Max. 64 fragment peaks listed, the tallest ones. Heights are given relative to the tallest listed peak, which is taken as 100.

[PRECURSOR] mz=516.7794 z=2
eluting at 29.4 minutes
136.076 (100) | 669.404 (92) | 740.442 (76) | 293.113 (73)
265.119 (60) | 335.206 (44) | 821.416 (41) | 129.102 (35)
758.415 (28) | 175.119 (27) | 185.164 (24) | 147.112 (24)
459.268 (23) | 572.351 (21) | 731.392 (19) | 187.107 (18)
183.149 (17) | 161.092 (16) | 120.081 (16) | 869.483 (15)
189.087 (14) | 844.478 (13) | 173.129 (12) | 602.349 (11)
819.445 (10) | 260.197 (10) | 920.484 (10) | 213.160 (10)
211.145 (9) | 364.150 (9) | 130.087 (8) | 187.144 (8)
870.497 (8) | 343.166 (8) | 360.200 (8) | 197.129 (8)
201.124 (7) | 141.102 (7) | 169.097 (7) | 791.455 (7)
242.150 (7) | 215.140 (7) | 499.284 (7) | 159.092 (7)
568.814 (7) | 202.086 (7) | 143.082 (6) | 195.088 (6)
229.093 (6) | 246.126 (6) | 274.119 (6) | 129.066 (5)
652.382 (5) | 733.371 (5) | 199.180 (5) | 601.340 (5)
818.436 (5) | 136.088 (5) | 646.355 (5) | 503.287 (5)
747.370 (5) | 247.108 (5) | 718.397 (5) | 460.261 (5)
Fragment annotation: 136.076 Y immonium, 141.102 int(AP-CO), 169.097 int(AP), 175.119 y1, 183.149 int(PI-CO), 185.164 int(IV-CO), 211.145 int(PI), 213.160 int(IV), 265.119 a2, 293.113 b2, 335.206 y6^2+, 360.200 y3, 364.150 b3, 459.268 y4, 572.351 y5, 652.382 y6-NH3, 669.404 y6, 740.442 y7, 869.483 y8
Proposed peptides: {"YEAPIVNAR": "50%", "YEAPLVNAR": "50%"}

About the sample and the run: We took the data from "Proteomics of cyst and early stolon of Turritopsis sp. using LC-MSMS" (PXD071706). Conditions of this sample: organism: Turritopsis sp; material: cyst; treatment: mechanical injury. enzyme=trypsin. MS/MS on LTQ Orbitrap, fragmentation by HCD.